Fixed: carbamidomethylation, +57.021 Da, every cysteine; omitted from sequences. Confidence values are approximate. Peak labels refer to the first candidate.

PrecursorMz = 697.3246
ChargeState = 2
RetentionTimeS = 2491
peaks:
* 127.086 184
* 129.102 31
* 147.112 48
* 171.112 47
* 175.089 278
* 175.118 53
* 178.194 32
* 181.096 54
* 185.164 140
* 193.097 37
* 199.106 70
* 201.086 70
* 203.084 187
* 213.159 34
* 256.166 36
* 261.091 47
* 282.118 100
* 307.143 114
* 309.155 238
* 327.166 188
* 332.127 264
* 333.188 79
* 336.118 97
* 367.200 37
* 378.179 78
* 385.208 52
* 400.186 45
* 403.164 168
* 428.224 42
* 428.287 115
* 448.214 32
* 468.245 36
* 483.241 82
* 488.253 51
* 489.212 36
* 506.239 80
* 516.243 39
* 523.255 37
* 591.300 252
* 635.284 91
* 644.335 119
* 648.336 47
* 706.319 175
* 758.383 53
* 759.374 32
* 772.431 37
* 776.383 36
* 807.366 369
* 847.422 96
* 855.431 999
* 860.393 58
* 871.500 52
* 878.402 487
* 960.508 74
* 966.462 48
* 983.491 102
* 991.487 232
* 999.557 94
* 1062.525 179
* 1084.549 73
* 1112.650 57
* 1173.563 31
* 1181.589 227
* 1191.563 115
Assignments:
147.112 y1 +K
307.143 y2 +C
378.179 y3 +A
506.239 y4 +Q
635.284 y5 +E
706.319 y6 +A
807.366 y7 +T
878.402 y8 +A
991.487 y9 +L
1062.525 y10 +A
1191.563 y11 +E
203.084 b2 +AM
332.127 b3 +E
403.164 b4 +A
516.243 b5 +L
759.374 b8 +ATA
129.102 y1-H2O
489.212 y4-NH3
860.393 y8-H2O
523.255 y10-NH3++
1173.563 y11-H2O
175.089 a2
488.253 a5
201.086 int(EA)
256.166 int(ALA)
261.091 int(ME)
385.208 int(EALA)
Candidates:
1. AMEALATAEQACK | 99%
Modified residues: only the fixed ones | Elemental formula: C56H96N16O21S2 | Calculated monoisotopic mass: 1392.6377 Da | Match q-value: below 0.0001 | From protein: Ribosome-binding protein 1 (RRBP1, Q9P2E9) | Location: 1027-1039 | Taxon: Homo sapiens | Observed mass: 1392.635 Da | Order not shown by the fragments: A1-M2
Probably mixed in: VLPTQPNPVDASR/2 at m/z 697.37, with y1 175.118, b2 213.159, y3 333.188, y4 448.214, y6 644.335, y7 758.383, y8 855.431, y9 983.491, y11 1181.589

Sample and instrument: The sample material stems from Homo sapiens. Sample details: material: retinal pigment epithelium, organelle-enriched fraction; clinical group: no AMD (Minnesota Grading System stage 1). The digesting enzyme was trypsin. Instrument = Orbitrap Fusion Lumos.